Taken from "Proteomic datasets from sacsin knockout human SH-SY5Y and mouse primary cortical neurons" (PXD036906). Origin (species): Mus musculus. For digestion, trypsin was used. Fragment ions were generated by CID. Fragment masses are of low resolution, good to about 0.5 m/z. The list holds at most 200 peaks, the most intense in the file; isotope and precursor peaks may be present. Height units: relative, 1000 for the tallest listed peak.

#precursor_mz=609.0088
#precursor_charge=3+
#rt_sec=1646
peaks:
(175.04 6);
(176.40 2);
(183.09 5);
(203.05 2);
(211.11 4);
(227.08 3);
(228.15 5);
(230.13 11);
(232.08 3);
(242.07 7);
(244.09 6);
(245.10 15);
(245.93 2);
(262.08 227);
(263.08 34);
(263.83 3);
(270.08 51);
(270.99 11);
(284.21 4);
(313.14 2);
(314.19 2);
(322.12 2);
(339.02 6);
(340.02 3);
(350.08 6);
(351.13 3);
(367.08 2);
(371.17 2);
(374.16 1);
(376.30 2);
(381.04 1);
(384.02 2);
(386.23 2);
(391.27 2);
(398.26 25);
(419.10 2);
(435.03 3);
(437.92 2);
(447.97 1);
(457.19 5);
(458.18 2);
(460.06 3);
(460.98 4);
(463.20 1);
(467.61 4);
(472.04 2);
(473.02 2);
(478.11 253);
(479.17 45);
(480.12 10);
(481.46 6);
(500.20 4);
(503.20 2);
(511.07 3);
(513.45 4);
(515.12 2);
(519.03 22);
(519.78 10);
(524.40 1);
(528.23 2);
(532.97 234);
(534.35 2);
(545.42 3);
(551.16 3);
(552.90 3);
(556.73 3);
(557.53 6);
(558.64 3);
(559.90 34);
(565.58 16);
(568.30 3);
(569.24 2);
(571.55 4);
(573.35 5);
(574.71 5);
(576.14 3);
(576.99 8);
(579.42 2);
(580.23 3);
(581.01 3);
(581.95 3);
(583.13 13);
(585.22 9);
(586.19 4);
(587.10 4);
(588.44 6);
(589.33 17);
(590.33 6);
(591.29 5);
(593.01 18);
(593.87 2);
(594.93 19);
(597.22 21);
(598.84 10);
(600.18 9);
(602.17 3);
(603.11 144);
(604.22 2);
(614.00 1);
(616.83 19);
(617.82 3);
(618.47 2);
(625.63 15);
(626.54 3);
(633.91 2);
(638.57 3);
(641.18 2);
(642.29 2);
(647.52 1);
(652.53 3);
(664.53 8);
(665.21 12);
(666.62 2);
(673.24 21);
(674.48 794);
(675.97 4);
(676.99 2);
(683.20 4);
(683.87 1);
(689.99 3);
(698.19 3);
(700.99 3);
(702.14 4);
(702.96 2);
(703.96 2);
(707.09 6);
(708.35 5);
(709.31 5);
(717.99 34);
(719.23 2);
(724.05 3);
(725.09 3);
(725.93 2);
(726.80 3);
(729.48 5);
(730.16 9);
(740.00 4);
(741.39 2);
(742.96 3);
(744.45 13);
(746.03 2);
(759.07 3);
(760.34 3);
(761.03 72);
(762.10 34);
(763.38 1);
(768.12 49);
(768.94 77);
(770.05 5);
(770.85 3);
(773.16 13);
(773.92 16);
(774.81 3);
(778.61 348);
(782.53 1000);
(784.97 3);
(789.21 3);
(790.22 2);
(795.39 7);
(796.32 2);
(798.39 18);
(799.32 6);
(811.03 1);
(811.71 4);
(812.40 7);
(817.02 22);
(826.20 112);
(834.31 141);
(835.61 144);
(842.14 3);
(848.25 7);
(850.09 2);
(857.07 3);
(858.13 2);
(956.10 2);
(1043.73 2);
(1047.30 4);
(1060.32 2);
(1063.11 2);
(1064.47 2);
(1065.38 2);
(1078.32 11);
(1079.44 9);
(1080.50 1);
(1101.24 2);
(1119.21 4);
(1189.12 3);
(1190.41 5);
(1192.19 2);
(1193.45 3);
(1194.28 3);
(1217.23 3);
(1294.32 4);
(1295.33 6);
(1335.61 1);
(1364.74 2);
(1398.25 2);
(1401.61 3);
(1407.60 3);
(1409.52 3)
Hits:
1. [Acetyl]-ARPIQVK[TMT6plex]PADSESR (0.99)
Modified residues: acetylation on the N-terminus and a TMT 6/10/11-plex tag on K7 | Formula: C75[13C]4H134N23[15N]O25 | Precursor mass error: -0.6 ppm | Intensity explained: 73% | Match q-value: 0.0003 | Taxon: Mus musculus | Stretches of unproven order: A1-R2, P3-I4, Q5-V6, P8-D10
Marked peaks: b12(2+) at 782.53, b10(2+) at 674.48, y12(2+) at 778.61, y4 at 478.11, b7(2+) at 532.97, y2 at 262.08, precursor-18(3+) at 603.11, b13(2+) at 826.20, y7 at 761.03, b2 at 270.08, y4 M+1 at 479.17, b11(2+) at 717.99, y7 M+1 at 762.10, y8(2+) at 559.90, b13-18(2+) at 817.02, y10(2+) at 673.24